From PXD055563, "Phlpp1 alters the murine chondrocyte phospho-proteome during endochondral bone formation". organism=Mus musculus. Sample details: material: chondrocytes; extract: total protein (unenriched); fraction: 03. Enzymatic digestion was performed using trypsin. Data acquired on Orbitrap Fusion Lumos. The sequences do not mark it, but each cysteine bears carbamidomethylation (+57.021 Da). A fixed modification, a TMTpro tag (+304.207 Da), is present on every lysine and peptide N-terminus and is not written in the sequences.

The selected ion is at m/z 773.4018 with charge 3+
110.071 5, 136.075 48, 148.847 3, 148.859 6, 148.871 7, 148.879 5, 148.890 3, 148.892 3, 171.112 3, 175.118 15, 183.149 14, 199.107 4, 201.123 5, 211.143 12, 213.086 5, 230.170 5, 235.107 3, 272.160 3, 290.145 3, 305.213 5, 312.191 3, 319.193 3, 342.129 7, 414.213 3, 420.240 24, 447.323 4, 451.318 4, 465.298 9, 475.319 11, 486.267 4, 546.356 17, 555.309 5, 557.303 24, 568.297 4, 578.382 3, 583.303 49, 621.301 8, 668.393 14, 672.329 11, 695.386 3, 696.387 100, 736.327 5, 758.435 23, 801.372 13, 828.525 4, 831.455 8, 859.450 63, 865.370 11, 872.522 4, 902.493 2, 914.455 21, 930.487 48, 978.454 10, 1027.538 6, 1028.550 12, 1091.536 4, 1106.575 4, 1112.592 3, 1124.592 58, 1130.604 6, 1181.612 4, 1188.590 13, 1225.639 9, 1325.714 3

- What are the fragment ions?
  175.118 (y1 +R); 290.145 (y2 +D); 621.301 (y5 +ALM[Oxidation]); 736.327 (y6 +D); 865.370 (y7 +E); 978.454 (y8 +L); 1091.536 (y9 +L); 1188.590 (y10 +P); 420.240 (b1 +D); 583.303 (b2 +Y); 696.387 (b3 +I); 859.450 (b4 +Y); 930.487 (b5 +A); 1130.604 (b7 +VT); 486.267 (y4-CH4SO); 557.303 (y5-CH4SO); 672.329 (y6-CH4SO); 801.372 (y7-CH4SO); 914.455 (y8-CH4SO); 1027.538 (y9-CH4SO); 1124.592 (y10-CH4SO); 1225.639 (y11-CH4SO); 1112.592 (b7-H2O); 555.309 (a2); 668.393 (a3); 831.455 (a4); 902.493 (a5); 171.112 (internal-AV); 183.149 (internal-PL-CO); 199.107 (internal-TP); 201.123 (internal-VT); 211.143 (internal-PL); 235.107 (internal-YA); 272.160 (internal-AVT); 312.191 (internal-TPL); 568.297 (internal-PLLED); 136.075 (imm Y); 305.213 (cleaved tag)

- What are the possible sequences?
  1) DYIYAVTPLLEDALM[Oxidation]DR (confidence 99%)